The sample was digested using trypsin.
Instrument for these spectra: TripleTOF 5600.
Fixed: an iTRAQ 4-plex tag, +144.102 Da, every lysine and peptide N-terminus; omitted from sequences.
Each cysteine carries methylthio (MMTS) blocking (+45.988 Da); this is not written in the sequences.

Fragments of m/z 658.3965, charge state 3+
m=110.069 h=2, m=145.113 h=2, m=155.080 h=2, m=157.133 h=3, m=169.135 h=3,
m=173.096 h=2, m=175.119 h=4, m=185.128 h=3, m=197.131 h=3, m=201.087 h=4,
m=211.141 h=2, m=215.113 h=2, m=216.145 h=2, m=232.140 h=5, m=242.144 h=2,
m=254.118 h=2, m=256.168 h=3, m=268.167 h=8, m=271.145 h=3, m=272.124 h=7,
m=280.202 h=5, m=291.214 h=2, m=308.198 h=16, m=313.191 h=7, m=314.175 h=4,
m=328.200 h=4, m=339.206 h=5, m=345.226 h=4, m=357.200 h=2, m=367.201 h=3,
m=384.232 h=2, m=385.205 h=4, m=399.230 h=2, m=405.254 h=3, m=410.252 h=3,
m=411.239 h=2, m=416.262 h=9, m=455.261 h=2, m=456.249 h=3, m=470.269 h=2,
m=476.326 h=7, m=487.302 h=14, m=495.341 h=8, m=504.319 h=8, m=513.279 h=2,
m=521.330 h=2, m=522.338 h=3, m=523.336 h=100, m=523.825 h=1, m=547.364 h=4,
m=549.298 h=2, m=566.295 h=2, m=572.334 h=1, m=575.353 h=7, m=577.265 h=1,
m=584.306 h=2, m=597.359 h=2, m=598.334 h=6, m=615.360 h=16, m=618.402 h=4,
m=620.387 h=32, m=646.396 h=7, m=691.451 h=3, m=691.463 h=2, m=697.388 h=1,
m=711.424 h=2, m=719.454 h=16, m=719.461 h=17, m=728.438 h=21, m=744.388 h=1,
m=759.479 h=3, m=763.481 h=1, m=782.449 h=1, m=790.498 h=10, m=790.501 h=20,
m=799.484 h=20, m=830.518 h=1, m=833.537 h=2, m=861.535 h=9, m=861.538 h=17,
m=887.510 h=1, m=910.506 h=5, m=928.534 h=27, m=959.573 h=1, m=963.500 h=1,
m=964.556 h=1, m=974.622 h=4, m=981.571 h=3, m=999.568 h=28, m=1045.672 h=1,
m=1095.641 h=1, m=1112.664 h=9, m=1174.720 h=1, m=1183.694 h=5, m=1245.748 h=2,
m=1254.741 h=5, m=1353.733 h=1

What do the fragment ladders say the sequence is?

For precursor m/z 658.3965 and charge 3+: neutral mass 1972.168 Da.

Reading from the C-terminal end, the y series starts at water plus a proton (19.018):
y1 175.119: +156.101 = R
y2 232.140: +57.021 = G
y3 345.226: +113.086 = L/I
y4 416.262: +71.036 = A
y5 487.302: +71.040 = A
y6 615.360: +128.058 = Q
y7 728.438: +113.078 = L/I
y8 799.484: +71.046 = A
y9 928.534: +129.050 = E
y10 999.568: +71.034 = A
y11 1112.664: +113.096 = L/I
y12 1183.694: +71.030 = A
y13 1254.741: +71.047 = A
Whole peptide (MH+) minus the last y ion: 718.43 = a stretch of undetermined residues

The b ions, taken from the N-terminus, build up from a proton (1.007):
b1 216.145: +215.138 = A with the terminal +144.10
b3 410.252: +194.107 = a gap consistent with P + P
b4 523.336: +113.084 = L/I
b5 620.387: +97.051 = P
b6 719.454: +99.067 = V
b7 790.498: +71.044 = A
b8 861.535: +71.037 = A
b9 974.622: +113.087 = L/I
b10 1045.672: +71.050 = A
b11 1174.720: +129.048 = E
b12 1245.748: +71.028 = A

The steps fix A(194.107 Da)LPVAALAEALQAALGR, where a mass stands for residues that they leave open. Mass does not tell L from I, so L stands for either.

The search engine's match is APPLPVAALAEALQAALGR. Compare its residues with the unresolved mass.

Gap 194.107 -> PP (194.106)
Calculated mass 1972.159 Da; observed 1972.168 Da.

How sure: 0.99
Fragment annotation: {"175.119": "y1", "232.140": "y2", "345.226": "y3", "416.262": "y4", "487.302": "y5", "615.360": "y6", "728.438": "y7", "799.484": "y8", "928.534": "y9", "999.568": "y10", "1112.664": "y11", "1183.694": "y12", "1254.741": "y13", "216.145": "b1", "410.252": "b3", "523.336": "b4", "620.387": "b5", "719.454": "b6", "790.498": "b7", "861.535": "b8", "974.622": "b9", "1045.672": "b10", "1174.720": "b11", "1245.748": "b12", "215.113": "y2-17", "328.200": "y3-17", "399.230": "y4-17", "470.269": "y5-17", "598.334": "y6-17", "711.424": "y7-17", "782.449": "y8-17", "910.506": "y9-18", "456.249": "y9-17^2", "981.571": "y10-18", "1095.641": "y11-17", "495.341": "a4", "691.463": "a6", "833.537": "a8", "157.133": "internal AL-28", "169.135": "internal PV-28", "185.128": "internal AL", "197.131": "internal PV", "201.087": "internal AE", "256.168": "internal AAL", "268.167": "internal PVA", "272.124": "internal AEA", "308.198": "internal PPL", "313.191": "internal ALQ", "314.175": "internal LAE", "339.206": "internal PVAA", "405.254": "internal PPLP", "504.319": "internal PPLPV"}